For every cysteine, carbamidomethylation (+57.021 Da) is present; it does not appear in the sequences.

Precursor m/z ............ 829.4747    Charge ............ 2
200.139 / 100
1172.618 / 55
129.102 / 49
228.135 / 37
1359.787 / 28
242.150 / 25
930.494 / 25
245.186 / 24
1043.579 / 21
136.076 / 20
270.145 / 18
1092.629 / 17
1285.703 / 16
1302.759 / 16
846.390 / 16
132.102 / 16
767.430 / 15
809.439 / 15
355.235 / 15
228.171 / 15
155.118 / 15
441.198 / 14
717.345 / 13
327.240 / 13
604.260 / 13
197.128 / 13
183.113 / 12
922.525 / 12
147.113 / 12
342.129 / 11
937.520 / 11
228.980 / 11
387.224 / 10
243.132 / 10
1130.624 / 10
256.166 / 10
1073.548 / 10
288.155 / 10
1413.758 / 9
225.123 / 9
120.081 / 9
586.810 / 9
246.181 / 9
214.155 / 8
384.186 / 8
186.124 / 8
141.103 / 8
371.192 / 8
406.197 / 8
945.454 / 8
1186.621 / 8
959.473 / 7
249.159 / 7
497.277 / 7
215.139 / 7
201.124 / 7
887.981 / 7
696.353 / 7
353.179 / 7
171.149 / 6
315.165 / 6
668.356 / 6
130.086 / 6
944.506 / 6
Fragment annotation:
1172.618 → b10
930.494 → b8
245.186 → y2
1043.579 → b9
136.076 → immonium Y
1285.703 → b11
132.102 → y1
767.430 → b7
355.235 → y3-H2O
228.171 → b2
441.198 → int VPED
717.345 → int PEDVYI
327.240 → b3
604.260 → int PEDVY
342.129 → int PED
1413.758 → b12
586.810 → b10^2
371.192 → int EIQ
406.197 → int YIE
668.356 → b6
Best match: VKVPEDVYIEIQLI (0.99)
Formula: C78H128N16O23
Mass error: +0.6 ppm
Bonds covered: 10 of 13
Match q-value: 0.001

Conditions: Conditions of this sample: organism: Metallosphaera javensis and Candidatus Micrarchaeota ARM-1; material: whole cells; treatment: co-culture with symbiont ARM-1. The enzyme used for digestion was trypsin. The measurements used Orbitrap Exploris 480 as the mass spectrometer and HCD for fragmentation.